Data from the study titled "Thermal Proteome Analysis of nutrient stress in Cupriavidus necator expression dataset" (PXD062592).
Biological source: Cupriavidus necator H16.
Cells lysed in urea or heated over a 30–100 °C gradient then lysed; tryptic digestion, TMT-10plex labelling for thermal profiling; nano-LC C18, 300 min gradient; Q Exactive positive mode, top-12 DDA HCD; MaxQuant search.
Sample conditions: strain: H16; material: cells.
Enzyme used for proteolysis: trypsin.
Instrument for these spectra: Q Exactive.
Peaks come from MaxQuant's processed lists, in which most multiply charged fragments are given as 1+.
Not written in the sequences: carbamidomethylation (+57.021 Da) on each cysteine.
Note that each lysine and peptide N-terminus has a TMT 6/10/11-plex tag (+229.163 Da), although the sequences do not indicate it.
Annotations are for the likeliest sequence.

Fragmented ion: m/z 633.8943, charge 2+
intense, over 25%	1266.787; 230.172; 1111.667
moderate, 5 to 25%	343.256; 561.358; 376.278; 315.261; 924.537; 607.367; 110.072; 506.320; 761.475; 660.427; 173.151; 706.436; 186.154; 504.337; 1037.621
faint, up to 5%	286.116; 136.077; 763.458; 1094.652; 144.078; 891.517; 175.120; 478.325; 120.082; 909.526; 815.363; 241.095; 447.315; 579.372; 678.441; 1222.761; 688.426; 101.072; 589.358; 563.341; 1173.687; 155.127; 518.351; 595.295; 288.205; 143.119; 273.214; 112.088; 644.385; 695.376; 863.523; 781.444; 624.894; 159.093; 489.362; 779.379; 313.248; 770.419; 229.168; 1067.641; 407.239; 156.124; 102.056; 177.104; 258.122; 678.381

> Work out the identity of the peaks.
101.072: immonium Q
136.077: immonium Y
230.172: cleaved tag
315.261: a1
343.256: b1
376.278: y1
478.325: a2
504.337: y2
506.320: b2
561.358: y3
579.372: a3
589.358: b3-H2O
607.367: b3
624.894: precursor-H2O++
660.427: y4
678.441: a4
688.426: b4-H2O
706.436: b4
761.475: y5
763.458: b5
863.523: a6
891.517: b6
924.537: y6
1266.787: precursor

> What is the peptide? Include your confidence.
LYTVGQK
Chance of being right: 99%

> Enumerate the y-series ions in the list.
y1, y2, y3, y4, y5 and y6.

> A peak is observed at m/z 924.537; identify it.
Assignment for m/z 924.537: y6, i.e. the last 6 residues (YTVGQK), charge 1+.

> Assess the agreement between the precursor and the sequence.
The expected m/z is 633.8947, making the error -0.7 ppm.

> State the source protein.
DctP family TRAP transporter solute-binding subunit (H16_A1328, Q0KC03), residues 226 to 232.